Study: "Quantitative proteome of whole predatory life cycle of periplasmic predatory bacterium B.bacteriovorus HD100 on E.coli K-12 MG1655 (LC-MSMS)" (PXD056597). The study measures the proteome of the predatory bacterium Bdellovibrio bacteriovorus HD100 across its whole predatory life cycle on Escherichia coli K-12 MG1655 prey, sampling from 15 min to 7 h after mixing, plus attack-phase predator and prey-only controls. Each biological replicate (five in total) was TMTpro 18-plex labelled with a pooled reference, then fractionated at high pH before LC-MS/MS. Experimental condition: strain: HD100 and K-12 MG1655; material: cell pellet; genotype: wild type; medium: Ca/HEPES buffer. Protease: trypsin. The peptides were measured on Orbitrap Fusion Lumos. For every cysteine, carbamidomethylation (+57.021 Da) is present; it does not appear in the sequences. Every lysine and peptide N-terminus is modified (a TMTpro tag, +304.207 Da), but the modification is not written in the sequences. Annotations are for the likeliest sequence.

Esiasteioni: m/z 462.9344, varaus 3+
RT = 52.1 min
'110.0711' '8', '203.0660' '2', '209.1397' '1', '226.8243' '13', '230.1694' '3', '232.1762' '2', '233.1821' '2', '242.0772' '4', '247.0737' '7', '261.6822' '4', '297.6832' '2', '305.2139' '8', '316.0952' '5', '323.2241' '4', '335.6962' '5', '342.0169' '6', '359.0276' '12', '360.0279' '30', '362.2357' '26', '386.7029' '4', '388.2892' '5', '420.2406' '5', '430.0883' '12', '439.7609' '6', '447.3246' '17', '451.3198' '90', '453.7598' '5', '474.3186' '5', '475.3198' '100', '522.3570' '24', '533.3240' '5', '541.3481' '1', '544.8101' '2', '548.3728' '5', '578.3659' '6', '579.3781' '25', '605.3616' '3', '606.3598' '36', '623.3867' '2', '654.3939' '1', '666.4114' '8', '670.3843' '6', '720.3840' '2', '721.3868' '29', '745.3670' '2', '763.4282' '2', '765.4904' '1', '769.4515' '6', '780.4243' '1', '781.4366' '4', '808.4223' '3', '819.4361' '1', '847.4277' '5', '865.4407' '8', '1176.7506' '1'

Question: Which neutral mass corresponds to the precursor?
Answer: Neutral mass: 1385.781 Da; formula: (m/z − 1.00728) × 3.

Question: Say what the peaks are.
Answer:
| m/z | ion |
|---|---|
| 451.3198 | y1 +K |
| 522.3570 | y2 +A |
| 261.6822 | y2 2+ |
| 579.3781 | y3 +G |
| 666.4114 | y4 +S |
| 781.4366 | y5 +D |
| 362.2357 | b1 +G |
| 475.3198 | b2 +L |
| 606.3598 | b3 +M |
| 721.3868 | b4 +D |
| 808.4223 | b5 +S |
| 865.4407 | b6 +G |
| 763.4282 | y5-H2O |
| 847.4277 | b6-H2O |
| 447.3246 | a2 |
| 578.3659 | a3 |
| 780.4243 | a5 |
| 203.0660 | int DS |
| 247.0737 | int MD |
| 305.2139 | cleaved tag |

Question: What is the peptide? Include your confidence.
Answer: GLMDSGAK (confidence 0.99)

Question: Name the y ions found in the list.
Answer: y1, y2, y3, y4 and y5.

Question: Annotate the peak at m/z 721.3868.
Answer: That's b4 at m/z 721.3868, in other words the first 4 residues (GLMD), charge 1+.

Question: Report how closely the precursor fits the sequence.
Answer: Error -1.4 ppm vs. calculated m/z 462.9351.

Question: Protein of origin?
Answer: Pmm protein (pmm, Q6MRQ8), residues 67 to 74.